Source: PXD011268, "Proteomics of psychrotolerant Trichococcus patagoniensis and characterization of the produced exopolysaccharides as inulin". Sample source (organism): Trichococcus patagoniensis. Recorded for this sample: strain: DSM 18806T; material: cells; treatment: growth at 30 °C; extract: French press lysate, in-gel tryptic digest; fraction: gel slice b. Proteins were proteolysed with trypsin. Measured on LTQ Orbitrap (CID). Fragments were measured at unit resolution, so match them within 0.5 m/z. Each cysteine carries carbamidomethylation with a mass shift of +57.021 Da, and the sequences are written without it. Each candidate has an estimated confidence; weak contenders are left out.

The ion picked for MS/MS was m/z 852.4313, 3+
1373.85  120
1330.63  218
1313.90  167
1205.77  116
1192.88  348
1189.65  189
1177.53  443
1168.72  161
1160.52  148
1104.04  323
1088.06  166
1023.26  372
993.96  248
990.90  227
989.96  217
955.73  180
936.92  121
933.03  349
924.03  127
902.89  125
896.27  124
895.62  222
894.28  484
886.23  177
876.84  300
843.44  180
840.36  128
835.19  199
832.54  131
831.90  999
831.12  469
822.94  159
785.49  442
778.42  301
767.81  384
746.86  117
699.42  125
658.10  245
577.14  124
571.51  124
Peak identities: {"y7": 785.49, "y14^2": 831.90, "b5": 577.14, "b8": 894.28, "b9": 1023.26, "b15^2": 886.23, "b13-H2O^2": 746.86, "b15-H2O^2": 876.84, "y17^2 or b17-H2O^2": 989.96}
What it could be:
- INTTFFGIEPDQFLM(+15.99)PEIIEGK - tentative